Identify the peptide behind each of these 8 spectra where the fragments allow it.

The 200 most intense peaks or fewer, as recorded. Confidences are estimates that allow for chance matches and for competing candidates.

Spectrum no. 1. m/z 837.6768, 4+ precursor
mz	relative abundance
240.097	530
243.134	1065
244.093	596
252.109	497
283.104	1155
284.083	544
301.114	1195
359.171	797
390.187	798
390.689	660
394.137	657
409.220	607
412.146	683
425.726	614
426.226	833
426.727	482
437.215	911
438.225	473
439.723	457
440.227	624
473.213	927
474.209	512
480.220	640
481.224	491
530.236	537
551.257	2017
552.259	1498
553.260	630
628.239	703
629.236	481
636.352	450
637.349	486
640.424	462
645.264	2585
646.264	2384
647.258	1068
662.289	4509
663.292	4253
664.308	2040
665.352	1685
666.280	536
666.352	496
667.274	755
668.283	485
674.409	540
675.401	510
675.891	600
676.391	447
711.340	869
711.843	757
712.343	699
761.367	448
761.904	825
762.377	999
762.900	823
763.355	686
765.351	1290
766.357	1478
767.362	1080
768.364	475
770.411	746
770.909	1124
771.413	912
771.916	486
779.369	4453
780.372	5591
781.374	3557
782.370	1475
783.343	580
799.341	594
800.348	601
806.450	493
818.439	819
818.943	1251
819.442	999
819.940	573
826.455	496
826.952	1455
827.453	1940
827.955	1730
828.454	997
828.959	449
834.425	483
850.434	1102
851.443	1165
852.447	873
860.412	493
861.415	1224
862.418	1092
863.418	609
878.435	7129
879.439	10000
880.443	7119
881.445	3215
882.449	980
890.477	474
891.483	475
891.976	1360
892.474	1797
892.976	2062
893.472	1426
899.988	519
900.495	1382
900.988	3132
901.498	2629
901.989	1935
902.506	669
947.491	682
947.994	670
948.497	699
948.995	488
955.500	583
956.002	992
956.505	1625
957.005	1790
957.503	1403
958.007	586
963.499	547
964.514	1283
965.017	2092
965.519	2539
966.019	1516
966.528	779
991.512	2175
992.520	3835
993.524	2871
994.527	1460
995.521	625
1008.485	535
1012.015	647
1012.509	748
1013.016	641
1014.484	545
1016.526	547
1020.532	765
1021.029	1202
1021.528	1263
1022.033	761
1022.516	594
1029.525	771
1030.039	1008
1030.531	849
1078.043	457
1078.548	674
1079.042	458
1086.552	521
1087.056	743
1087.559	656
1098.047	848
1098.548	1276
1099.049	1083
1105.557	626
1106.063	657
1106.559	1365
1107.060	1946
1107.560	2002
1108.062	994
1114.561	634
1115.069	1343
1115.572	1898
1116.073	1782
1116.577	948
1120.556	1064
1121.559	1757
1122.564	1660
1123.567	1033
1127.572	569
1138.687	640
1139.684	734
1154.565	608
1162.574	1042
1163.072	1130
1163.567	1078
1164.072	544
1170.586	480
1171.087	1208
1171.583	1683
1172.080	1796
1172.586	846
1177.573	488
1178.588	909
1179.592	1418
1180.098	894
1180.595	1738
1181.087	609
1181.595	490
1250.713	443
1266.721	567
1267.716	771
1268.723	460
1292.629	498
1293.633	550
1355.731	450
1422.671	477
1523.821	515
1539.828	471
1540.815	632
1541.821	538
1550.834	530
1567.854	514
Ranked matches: no confident match

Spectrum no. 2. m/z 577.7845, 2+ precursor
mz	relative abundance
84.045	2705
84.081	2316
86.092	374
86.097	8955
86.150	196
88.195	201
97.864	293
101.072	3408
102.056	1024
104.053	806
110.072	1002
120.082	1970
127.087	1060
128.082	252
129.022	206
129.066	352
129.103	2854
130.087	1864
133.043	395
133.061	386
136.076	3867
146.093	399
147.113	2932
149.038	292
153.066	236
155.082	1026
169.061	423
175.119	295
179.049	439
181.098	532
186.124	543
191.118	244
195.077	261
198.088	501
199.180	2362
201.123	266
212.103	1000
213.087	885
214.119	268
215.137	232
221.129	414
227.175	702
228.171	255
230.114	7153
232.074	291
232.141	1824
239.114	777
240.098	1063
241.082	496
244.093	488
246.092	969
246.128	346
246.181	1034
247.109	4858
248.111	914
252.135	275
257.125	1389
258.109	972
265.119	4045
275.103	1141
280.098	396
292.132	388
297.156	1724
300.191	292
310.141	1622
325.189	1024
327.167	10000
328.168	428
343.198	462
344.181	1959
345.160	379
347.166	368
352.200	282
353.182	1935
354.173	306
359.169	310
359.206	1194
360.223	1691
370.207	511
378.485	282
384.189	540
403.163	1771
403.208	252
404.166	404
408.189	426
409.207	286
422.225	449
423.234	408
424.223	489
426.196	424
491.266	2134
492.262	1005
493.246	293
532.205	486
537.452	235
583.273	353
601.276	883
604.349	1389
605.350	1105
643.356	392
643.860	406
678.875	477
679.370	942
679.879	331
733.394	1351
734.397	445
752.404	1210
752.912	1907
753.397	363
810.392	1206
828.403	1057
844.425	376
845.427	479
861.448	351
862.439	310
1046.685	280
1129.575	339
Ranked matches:
1. QQIAC[Carbamidomethyl]IGGPPN | confident, 99%
Monoisotopic mass: 1153.5550 Da | Explained intensity: 39% | Protein match: Signal transducer and activator of transcription 3 (STAT3, P40763) | Protein's organism: Homo sapiens
Fragment assignments: y1 at 133.06 | y2 at 230.11 | y3 at 327.17 | y4 at 384.19 | b2 at 257.13 | b3 at 370.21 | b5 at 601.28 | b8 at 828.40 | y2-H2O at 212.10 | y2-NH3 at 213.09 | y3-NH3 at 310.14 | b2-H2O at 239.11 | b2-NH3 at 240.10 | b3-H2O at 352.20 | b3-NH3 at 353.18 | b4-H2O at 423.23 | b4-NH3 at 424.22 | b5-H2O at 583.27 | b8-H2O at 810.39 | a1 at 101.07 | internal GPP at 252.14 | internal IGGP at 325.19 | internal IAC[Carbamidomethyl] at 345.16 | Q-NH3 immonium at 84.05 | L/I immonium at 86.10 | C(cam) immonium at 133.04 | y3 iso1 at 328.17

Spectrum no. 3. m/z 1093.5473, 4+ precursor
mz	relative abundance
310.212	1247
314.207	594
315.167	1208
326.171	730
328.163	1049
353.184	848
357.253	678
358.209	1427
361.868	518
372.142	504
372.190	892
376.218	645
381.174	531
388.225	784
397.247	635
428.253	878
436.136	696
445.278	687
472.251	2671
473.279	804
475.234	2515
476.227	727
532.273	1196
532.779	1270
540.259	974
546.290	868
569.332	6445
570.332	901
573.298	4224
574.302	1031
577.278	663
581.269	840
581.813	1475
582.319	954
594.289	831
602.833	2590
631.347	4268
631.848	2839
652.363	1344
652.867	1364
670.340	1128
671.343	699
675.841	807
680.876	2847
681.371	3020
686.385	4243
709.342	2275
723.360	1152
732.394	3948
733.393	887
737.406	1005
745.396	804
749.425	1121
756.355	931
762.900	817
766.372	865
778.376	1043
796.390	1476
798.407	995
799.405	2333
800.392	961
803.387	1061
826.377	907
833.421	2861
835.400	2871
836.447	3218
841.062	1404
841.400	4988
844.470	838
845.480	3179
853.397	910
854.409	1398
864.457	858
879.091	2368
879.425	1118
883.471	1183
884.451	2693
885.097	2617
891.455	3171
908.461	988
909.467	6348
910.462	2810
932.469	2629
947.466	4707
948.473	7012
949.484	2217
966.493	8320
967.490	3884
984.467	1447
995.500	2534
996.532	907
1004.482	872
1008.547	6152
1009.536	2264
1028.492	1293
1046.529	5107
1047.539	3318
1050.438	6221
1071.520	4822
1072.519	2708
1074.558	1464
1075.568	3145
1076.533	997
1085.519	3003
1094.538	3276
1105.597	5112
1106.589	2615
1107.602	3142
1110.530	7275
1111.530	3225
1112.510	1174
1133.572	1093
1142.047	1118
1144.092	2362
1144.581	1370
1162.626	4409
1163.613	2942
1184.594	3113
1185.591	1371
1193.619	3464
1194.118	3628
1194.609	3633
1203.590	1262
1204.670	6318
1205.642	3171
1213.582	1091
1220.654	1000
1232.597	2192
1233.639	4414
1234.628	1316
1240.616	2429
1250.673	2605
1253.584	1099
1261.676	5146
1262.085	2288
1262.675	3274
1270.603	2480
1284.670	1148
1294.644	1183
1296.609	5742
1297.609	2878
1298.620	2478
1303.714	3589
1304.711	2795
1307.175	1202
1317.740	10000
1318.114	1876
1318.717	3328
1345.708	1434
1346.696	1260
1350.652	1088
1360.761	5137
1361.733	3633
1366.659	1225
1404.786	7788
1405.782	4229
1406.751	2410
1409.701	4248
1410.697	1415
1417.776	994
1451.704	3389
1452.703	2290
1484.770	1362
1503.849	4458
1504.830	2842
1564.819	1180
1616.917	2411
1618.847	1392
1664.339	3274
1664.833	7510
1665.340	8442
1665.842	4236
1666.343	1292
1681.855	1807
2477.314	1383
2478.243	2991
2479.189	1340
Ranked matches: none found

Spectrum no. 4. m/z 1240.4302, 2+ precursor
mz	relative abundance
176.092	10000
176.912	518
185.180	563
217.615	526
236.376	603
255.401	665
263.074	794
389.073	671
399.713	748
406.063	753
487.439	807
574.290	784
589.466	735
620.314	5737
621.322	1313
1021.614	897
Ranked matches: none found

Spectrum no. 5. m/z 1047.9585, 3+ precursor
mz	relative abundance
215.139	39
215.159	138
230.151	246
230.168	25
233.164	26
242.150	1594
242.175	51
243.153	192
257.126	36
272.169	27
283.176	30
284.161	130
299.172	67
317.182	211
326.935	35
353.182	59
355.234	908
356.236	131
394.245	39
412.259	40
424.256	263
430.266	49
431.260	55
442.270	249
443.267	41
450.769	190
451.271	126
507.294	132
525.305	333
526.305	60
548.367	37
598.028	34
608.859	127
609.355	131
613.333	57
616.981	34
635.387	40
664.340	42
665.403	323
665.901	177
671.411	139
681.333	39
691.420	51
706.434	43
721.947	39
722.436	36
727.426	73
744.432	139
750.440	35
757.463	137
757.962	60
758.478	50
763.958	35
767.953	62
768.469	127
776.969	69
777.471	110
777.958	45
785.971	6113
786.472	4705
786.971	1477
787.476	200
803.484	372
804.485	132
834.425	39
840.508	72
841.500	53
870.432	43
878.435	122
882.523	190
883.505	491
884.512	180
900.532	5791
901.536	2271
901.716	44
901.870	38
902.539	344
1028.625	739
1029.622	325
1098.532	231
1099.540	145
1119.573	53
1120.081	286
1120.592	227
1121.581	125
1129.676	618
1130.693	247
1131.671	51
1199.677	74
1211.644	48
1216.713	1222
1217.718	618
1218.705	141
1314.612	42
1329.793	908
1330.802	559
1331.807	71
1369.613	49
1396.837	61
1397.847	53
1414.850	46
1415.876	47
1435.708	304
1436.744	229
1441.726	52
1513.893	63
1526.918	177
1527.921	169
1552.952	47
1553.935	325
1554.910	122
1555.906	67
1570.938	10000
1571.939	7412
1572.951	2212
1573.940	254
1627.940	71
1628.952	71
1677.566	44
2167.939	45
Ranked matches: none found

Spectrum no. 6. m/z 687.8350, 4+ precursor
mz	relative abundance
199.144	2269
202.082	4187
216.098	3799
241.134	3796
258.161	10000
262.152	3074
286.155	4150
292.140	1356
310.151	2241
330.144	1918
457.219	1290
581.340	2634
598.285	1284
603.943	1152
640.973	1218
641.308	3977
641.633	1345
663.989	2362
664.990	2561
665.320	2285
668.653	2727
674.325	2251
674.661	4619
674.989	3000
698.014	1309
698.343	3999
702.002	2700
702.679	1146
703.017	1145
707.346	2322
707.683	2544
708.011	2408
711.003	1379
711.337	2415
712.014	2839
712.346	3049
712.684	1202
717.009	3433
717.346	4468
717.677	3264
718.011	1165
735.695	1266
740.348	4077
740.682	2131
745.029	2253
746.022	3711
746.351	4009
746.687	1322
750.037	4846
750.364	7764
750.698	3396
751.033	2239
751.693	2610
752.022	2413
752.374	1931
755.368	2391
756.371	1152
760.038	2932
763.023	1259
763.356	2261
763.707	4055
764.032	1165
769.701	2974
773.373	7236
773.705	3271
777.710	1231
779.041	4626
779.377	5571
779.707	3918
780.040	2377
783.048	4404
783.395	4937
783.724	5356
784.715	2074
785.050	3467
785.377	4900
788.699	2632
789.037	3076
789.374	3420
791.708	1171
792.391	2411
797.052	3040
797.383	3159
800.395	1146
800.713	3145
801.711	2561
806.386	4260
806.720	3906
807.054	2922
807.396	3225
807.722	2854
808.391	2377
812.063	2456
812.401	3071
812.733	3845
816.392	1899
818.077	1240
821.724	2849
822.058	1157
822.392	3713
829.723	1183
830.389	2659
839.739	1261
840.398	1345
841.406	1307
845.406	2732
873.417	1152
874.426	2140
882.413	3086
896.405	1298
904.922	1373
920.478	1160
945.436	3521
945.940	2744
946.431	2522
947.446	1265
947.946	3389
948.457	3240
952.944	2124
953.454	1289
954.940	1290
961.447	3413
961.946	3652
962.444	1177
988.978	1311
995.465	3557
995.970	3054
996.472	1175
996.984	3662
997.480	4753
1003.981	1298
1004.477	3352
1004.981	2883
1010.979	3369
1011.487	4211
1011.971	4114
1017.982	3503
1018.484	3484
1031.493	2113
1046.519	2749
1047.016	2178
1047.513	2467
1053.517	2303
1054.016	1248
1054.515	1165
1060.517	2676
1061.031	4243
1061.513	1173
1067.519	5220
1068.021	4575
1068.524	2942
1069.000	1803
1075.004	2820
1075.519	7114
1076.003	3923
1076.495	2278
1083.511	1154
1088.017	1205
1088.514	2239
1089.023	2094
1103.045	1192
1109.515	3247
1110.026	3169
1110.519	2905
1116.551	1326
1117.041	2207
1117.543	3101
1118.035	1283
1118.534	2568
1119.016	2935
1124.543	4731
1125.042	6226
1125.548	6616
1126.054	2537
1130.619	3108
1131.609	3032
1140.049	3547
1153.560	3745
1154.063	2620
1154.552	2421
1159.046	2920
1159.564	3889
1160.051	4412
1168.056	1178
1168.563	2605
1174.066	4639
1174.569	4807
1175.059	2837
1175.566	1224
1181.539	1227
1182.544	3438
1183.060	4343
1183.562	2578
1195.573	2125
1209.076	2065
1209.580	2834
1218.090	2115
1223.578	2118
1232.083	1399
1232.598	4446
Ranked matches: no reliable match

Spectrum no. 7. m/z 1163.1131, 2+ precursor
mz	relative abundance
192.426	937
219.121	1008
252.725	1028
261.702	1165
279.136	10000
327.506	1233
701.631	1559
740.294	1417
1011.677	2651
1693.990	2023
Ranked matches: no peptide assigned

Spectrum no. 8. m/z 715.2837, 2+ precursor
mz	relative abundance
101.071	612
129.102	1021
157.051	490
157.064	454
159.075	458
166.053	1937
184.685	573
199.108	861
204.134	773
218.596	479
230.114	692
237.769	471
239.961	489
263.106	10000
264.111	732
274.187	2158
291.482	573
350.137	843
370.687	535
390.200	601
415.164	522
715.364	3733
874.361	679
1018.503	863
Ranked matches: none found

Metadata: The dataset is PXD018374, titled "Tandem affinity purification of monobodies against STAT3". Species: Homo sapiens. Tandem affinity purification of tagged monobodies against STAT3 from two human leukemia cell lines to test target specificity. Each lane of the SDS-PAGE gel was cut into 4 slices, giving 16 samples. The design is an affinity-enrichment experiment using two monobodies in Jurkat and K562 cells. Spectra from Q Exactive.